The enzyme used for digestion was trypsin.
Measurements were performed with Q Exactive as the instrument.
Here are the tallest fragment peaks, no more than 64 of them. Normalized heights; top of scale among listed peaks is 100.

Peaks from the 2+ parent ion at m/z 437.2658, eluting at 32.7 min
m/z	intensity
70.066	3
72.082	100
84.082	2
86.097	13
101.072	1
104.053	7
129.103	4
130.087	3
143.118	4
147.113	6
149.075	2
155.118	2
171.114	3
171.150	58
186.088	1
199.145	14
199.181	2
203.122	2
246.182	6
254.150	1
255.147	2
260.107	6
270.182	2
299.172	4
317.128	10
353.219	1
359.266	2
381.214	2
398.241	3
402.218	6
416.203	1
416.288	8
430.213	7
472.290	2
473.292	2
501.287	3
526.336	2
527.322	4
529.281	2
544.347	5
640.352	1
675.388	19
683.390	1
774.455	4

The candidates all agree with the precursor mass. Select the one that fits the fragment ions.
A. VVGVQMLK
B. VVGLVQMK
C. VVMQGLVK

Chosen: C (VVMQGLVK). The b and y ions that match come to 4 for A, 4 for B and 8 for C.

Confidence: confident
Peak identities: 72.082 (Imm-V), 84.082 (Imm-K-NH3), 86.097 (Imm-L/I), 101.072 (Imm-Q), 104.053 (Imm-M), 129.103 (y1-H2O), 130.087 (y1-NH3), 143.118 (internal GL-CO), 147.113 (y1), 171.114 (internal GL), 171.150 (a2), 186.088 (internal QG), 199.145 (b2), 246.182 (y2), 260.107 (internal MQ), 270.182 (internal GLV), 299.172 (internal QGL), 317.128 (internal MQG), 359.266 (y3), 398.241 (internal QGLV), 416.288 (y4), 430.213 (internal MQGL), 527.322 (y5-NH3), 544.347 (y5), 675.388 (y6), 774.455 (y7)